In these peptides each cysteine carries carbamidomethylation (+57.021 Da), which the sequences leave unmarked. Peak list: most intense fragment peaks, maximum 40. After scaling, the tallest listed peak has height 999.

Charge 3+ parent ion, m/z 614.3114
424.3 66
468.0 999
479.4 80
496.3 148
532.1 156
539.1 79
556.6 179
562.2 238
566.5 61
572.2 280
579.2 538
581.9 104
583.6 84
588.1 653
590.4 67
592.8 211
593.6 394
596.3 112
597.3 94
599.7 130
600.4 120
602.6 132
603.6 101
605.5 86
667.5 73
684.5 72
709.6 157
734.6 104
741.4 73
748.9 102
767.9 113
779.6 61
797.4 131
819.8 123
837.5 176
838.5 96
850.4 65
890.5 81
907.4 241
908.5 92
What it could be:
- VGPP(+15.99)GPSGNAGPP(+15.99)GPP(+15.99)GPVGK (prob. 30%)
Peaks accounted for:
* 424.3 = b(5)
* 468.0 = y(10)++
* 496.3 = y(11)++
* 532.1 = y(12)++
* 588.1 = b(14)++
* 590.4 = b(7)-H2O
* 667.5 = y(7)
* 709.6 = y(16)++
* 837.5 = y(9)
* 838.5 = y(9) isotope
* 850.4 = b(10)
* 907.4 = b(11)
* 908.5 = b(11) isotope

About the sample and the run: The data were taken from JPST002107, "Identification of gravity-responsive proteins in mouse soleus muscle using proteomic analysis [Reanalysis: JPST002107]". Sample source (organism): Mus musculus. Sample conditions: strain: C57BL/6J; material: soleus muscle; treatment: hindlimb unloading. Digestion enzyme: trypsin. Run on LTQ Orbitrap Elite. The fragment scans are low resolution (about ±0.5 m/z).